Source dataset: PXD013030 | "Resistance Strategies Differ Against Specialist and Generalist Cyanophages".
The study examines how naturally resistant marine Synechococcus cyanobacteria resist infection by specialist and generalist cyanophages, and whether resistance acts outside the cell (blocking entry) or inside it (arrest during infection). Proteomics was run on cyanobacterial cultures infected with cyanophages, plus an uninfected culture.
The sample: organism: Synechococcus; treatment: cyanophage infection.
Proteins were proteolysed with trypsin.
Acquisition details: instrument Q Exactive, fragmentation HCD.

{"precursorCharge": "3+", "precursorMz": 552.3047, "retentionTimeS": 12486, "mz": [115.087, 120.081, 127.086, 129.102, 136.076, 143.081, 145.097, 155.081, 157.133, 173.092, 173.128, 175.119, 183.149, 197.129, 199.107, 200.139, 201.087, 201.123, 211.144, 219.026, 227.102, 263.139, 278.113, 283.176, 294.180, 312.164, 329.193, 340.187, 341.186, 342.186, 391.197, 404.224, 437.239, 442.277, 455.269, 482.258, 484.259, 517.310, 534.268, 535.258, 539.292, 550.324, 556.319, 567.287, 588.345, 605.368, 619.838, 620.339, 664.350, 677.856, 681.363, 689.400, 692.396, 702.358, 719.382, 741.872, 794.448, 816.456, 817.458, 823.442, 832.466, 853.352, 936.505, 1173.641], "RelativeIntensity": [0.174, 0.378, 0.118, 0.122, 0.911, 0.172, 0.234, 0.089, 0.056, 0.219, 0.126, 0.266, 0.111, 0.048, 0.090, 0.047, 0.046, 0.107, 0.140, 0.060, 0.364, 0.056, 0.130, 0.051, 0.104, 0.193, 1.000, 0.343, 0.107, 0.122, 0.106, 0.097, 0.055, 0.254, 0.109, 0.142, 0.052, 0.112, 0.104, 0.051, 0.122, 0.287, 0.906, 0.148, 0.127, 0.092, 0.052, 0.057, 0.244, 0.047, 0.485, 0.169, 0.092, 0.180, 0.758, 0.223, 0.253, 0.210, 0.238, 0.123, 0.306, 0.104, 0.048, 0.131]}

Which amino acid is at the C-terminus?
Arginine, symbol R.

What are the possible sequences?
AAPELPLMLYNIPGR - very high

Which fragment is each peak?
y3 = 329.193 | imm Y = 136.076 | y5 = 556.319 | y6 = 719.382 | internal-PELPLM = 681.363 | internal-PE = 227.102 | internal-PEL = 340.187 | y7 = 832.466 | internal-PELPL = 550.324 | y1 = 175.119 | y4 = 442.277 | y3-NH3 = 312.164 | y6-NH3 = 702.358 | a2 = 115.087 | b2 = 143.081 | b5 = 482.258 | internal-LP = 211.144 | y10 = 1173.641 | internal-YN = 278.113 | b8 = 823.442 | internal-PLM = 342.186 | y5-NH3 = 539.292 | internal-PG-CO = 127.086 | internal-LP-CO = 183.149 | internal-LPLM = 455.269 | internal-LYN = 391.197 | b7 = 692.396 | internal-PE-CO = 199.107 | internal-PG = 155.081 | internal-PELP = 437.239